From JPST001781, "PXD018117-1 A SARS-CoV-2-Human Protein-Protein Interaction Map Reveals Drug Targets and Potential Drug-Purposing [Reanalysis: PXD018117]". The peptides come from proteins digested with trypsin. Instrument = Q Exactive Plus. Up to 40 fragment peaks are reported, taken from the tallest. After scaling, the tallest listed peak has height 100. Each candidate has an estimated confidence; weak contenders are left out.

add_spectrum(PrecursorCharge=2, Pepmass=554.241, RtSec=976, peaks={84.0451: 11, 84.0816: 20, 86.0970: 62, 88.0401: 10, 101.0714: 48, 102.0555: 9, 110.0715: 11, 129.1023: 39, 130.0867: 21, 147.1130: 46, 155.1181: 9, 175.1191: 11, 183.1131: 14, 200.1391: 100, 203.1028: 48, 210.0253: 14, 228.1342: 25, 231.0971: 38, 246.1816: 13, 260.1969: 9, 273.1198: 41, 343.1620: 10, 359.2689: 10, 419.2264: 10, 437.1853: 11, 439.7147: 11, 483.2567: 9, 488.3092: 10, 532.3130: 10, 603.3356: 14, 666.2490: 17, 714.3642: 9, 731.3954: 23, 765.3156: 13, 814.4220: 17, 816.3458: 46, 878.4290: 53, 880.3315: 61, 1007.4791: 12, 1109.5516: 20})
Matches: {"NIDVDDM(ox)NR": 0.98}
Mods: oxidation on M7 | Formula: C42H70N14O19S | Bond coverage: 4 of 8 | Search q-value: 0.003 | Order not shown by the fragments: N1-I2, D5-N8
Fragment ions: 200.14 = a2; 86.10 = Imm-L/I; 880.33 = y7; 816.35 = y7-CH4SO; 228.13 = b2; 666.25 = y5; 765.32 = y6; 175.12 = y1; 88.04 = Imm-D; 343.16 = b3
Likely also present: TEM(ox)QDELVK, 2+, precursor 554.76. Ions: 147.11 = y1; 231.10 = b2; 246.18 = y2; 488.31 = y4; 603.34 = y5; 731.40 = y6; 878.43 = y7